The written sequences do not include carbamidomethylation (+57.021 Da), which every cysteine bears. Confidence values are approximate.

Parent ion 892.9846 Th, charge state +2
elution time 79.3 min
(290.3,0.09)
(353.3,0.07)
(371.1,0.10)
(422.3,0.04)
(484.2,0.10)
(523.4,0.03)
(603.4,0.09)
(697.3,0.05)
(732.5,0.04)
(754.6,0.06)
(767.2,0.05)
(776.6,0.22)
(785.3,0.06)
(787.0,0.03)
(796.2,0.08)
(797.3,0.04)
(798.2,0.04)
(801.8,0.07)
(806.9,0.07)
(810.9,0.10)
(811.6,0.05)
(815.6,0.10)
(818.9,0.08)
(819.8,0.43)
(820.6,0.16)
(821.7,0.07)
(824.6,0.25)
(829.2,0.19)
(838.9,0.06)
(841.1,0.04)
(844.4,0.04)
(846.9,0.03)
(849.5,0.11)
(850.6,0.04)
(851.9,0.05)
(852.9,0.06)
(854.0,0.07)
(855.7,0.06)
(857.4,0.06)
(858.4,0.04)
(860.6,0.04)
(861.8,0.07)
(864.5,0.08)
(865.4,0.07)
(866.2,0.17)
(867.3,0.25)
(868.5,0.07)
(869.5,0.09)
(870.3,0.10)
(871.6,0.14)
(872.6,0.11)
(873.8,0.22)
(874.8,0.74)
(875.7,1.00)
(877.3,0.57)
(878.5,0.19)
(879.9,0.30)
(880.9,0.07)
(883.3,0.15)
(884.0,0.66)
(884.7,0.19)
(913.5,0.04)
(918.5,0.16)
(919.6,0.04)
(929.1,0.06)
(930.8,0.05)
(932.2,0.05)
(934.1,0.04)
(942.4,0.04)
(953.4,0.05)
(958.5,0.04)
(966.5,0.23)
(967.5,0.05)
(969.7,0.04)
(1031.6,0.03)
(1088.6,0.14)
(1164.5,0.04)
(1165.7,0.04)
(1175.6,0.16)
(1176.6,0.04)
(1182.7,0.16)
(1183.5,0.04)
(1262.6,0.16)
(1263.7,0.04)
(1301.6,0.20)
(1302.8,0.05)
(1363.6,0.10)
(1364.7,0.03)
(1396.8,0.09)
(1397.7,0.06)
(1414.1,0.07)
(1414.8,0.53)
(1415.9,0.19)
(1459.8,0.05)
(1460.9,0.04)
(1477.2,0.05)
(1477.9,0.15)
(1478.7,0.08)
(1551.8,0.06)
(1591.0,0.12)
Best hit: HGINTSSGIVSELIHSK(+6), 99%
Elemental formula: C70[13C]6H127N23O26
Precursor mass error: +1.3 ppm
Matched intensity: 35%
Protein match: NADPH-dependent aldehyde reductase ARI1 (ARI1, P53111)
Location: 215-231
Measured neutral mass: 1783.955 Da
Fragment annotation:
ion	m/z
y5	603.4
y6	732.5
y7	819.8
y8	918.5
y9	1031.6
y10	1088.6
y11	1175.6
y12	1262.6
y13	1363.6
y14	1477.9
y15	1591.0
y16(2+)	824.6
b4	422.3
b5	523.4
b7	697.3
b9	867.3
b10	966.5
b12	1182.7
y14-H2O	1459.8
y16-H2O(2+)	815.6
b3-H2O	290.3
b9-H2O	849.5
b12-H2O	1164.5
b12-NH3	1165.7
precursor-H2O(2+)	884.0
y7+i	820.6
b9-H2O+i	850.6
b9+i	868.5
y8+i	919.6
b10+i	967.5
y11+i	1176.6
b12+i	1183.5
y12+i	1263.7
y13+i	1364.7
y14+i	1478.7

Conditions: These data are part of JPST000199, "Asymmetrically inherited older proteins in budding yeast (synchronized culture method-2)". This one is from Saccharomyces cerevisiae. Experimental condition: run type: fraction series; material: daughter cells; time: one synchronized cell cycle from virgin G1 cells; fraction: 15. The enzyme used for digestion was trypsin. For these measurements the instrument was LTQ Orbitrap. Fragments were measured at unit resolution, so match them within 0.5 m/z.